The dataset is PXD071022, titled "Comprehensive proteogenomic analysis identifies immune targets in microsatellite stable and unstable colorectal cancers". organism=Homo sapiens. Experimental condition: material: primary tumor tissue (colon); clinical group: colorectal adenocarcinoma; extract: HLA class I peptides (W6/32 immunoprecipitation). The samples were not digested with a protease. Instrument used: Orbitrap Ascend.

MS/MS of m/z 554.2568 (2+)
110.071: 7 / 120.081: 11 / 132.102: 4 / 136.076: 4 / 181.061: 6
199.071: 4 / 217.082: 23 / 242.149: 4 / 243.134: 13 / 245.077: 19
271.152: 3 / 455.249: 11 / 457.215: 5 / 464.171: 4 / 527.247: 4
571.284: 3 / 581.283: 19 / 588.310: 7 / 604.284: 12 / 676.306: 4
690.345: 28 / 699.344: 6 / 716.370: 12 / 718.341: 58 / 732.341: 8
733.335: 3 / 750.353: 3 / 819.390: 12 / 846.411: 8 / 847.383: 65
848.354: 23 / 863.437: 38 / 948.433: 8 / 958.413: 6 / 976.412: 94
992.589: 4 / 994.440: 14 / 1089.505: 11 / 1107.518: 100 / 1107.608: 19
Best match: DEFQRGDQL
Probability: 0.99
Modifications: none | Elemental formula: C46H70N14O18 | Calculated monoisotopic mass: 1106.4993 Da | Error: -0.2 ppm | Explained intensity: 40% | Backbone bonds with an ion: 6 of 8 | Source protein: Zinc finger SWIM domain-containing protein 8 (ZSWIM8, A7E2V4) | Residues: 132-140 | Measured neutral mass: 1106.499 Da | Stretches of unproven order: D1-E2, G6-D7
Ions assigned:
120.081 imm F
132.102 y1
217.082 a2
242.149 y2-H2O
243.134 y2-NH3
245.077 b2
457.215 int(QRGD)
571.284 y5-NH3
588.310 y5
676.306 b5
699.344 y6-NH3
716.370 y6
846.411 y7-NH3
848.354 b7
863.437 y7
976.412 b8
Probably co-isolated: NRFYHEEL (2+), giving b2 271.152, y4 527.247, b4 581.283, b5 718.341, b6 847.383